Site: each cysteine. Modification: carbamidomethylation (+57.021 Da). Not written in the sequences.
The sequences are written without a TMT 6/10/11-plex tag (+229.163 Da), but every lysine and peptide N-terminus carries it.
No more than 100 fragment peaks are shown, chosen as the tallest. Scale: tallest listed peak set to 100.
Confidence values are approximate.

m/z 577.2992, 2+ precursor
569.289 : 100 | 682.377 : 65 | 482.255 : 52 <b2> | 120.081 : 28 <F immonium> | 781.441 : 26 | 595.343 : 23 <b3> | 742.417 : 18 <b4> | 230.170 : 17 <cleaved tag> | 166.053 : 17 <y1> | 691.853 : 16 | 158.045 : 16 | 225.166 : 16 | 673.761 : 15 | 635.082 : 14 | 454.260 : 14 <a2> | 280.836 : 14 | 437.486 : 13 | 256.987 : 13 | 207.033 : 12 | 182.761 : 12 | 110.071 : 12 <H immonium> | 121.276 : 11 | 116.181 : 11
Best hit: DHLFFVM[Oxidation], 0.98
Elemental formula: C52[13C]4H81N10[15N]O13S
Mass error: -0.2 ppm
Backbone bonds with an ion: 4 of 6
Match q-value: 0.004
From protein: Protein kinase C delta type (PRKCD, Q05655)
Protein positions: 421-427
Peptide ends: one end was not made by the enzyme

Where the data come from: Organism: Homo sapiens. Sample conditions: material: lysate mix of HEK293, K-562, HepG2 cells and placenta; method: kinobeads pull-down, TMT labelled. enzyme=trypsin.